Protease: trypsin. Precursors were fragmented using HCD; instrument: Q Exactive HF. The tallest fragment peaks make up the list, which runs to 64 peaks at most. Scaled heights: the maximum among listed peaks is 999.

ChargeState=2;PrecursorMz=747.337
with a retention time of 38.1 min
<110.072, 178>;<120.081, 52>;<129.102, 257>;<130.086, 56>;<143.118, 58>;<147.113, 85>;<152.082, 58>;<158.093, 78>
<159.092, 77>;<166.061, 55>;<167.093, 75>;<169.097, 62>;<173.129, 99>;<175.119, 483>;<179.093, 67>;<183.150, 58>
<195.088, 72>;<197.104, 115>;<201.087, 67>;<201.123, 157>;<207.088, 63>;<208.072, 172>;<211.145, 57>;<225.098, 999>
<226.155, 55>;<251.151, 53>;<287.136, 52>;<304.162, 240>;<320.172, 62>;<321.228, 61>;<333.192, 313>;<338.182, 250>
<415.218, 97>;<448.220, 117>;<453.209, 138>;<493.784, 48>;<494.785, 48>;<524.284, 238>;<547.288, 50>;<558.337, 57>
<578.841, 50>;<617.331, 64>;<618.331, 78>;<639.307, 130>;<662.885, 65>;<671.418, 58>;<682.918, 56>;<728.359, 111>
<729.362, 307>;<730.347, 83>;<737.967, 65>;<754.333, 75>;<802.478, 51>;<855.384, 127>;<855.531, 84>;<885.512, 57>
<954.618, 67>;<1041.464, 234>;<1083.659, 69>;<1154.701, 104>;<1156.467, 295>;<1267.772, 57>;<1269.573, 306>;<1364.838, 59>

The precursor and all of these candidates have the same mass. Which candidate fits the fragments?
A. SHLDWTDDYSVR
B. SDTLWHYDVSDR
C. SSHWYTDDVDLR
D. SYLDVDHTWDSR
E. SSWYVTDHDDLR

Answer: A

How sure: 99%
Interpreted peaks:
imm(H): 110.072
y1-NH3: 158.093
imm(W): 159.092
y1: 175.119
a2: 197.104
b2-H2O: 207.088
b2: 225.098
HL internal: 251.151
b3-H2O: 320.172
b3: 338.182
b4: 453.209
y4: 524.284
y5: 639.307
y6: 754.333
y7: 855.384
y8: 1041.464
y10: 1269.573